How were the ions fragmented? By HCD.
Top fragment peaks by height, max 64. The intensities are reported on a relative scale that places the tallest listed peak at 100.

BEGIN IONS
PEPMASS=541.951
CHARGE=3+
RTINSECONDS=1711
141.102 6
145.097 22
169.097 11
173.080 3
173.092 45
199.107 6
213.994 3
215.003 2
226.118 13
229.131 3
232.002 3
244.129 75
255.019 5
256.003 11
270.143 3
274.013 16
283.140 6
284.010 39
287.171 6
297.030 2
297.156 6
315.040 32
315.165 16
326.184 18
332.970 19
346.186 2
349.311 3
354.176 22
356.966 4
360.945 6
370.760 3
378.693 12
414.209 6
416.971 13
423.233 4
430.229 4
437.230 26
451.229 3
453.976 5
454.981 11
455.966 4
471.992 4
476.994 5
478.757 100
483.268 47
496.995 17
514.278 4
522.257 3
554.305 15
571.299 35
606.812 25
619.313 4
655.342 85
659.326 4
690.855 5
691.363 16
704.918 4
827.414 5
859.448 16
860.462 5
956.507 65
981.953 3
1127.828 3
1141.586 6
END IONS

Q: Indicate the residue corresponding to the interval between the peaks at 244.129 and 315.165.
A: The spacing of 71.036 matches alanine (A), whose residue mass is 71.037.

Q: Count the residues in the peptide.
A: 19 amino acid residues.

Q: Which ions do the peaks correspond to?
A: 478.757 (y10 2+); 655.342 (y15 2+); 244.129 (b3); 956.507 (y10); 483.268 (y5); 173.092 (b2); 571.299 (b14 2+); 606.812 (y14 2+); 354.176 (int PAGGA); 145.097 (a2); 315.165 (b4); 691.363 (y7); 859.448 (y9); 554.305 (y6); 226.118 (b3-H2O); 169.097 (int AP); 141.102 (int AP-CO); 287.171 (a4); 283.140 (int PAGG); 1141.586 (b14); 297.156 (b4-H2O); 690.855 (y16 2+); 514.278 (y11 2+); 430.229 (y9 2+); 451.229 (int PAGGAP); 346.186 (y7 2+)

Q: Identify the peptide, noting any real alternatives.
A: TAAAPAGGAPPAHAPGPGR (99%)